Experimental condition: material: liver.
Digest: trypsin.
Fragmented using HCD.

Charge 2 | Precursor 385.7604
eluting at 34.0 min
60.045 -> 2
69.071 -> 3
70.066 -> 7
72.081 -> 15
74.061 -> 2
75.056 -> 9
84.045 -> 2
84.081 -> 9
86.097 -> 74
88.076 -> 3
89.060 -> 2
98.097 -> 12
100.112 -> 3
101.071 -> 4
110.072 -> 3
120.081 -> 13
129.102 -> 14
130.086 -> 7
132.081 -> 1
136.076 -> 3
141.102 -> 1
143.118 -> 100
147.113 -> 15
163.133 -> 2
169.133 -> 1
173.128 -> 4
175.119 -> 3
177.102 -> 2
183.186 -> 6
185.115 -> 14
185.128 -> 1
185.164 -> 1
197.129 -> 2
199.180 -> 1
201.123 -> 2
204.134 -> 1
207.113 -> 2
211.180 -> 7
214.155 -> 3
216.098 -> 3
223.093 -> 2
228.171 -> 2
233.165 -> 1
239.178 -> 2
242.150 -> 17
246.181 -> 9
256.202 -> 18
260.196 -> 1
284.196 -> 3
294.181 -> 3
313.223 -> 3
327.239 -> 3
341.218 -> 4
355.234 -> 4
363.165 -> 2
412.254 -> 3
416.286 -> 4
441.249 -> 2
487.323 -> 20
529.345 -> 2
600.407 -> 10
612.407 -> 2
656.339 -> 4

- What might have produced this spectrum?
  [Carbamidomethyl]-IIAGLVK
Estimated probability: 0.90

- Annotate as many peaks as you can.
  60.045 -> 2 [?]
69.071 -> 3 [?]
70.066 -> 7 [?]
72.081 -> 15 [immonium V]
74.061 -> 2 [?]
75.056 -> 9 [?]
84.045 -> 2 [?]
84.081 -> 9 [immonium K-NH3]
86.097 -> 74 [immonium L/I]
88.076 -> 3 [?]
89.060 -> 2 [?]
98.097 -> 12 [?]
100.112 -> 3 [?]
101.071 -> 4 [?]
110.072 -> 3 [?]
120.081 -> 13 [?]
129.102 -> 14 [y1-H2O]
130.086 -> 7 [y1-NH3]
132.081 -> 1 [?]
136.076 -> 3 [?]
141.102 -> 1 [?]
143.118 -> 100 [a1]
147.113 -> 15 [y1]
163.133 -> 2 [?]
169.133 -> 1 [?]
173.128 -> 4 [?]
175.119 -> 3 [?]
177.102 -> 2 [?]
183.186 -> 6 [?]
185.115 -> 14 [?]
185.128 -> 1 [IA internal]
185.164 -> 1 [?]
197.129 -> 2 [?]
199.180 -> 1 [?]
201.123 -> 2 [?]
204.134 -> 1 [?]
207.113 -> 2 [?]
211.180 -> 7 [?]
214.155 -> 3 [?]
216.098 -> 3 [?]
223.093 -> 2 [?]
228.171 -> 2 [y2-H2O]
233.165 -> 1 [?]
239.178 -> 2 [?]
242.150 -> 17 [IAG internal]
246.181 -> 9 [y2]
256.202 -> 18 [a2]
260.196 -> 1 [?]
284.196 -> 3 [b2]
294.181 -> 3 [?]
313.223 -> 3 [?]
327.239 -> 3 [a3]
341.218 -> 4 [AGLV internal]
355.234 -> 4 [b3]
363.165 -> 2 [?]
412.254 -> 3 [b4]
416.286 -> 4 [y4]
441.249 -> 2 [?]
487.323 -> 20 [y5]
529.345 -> 2 [?]
600.407 -> 10 [y6]
612.407 -> 2 [?]
656.339 -> 4 [?]

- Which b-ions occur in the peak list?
  b2, b3 and b4.

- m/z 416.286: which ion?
  The peak at m/z 416.286 comes from y4, that is, the last 4 residues (GLVK), charge 1+.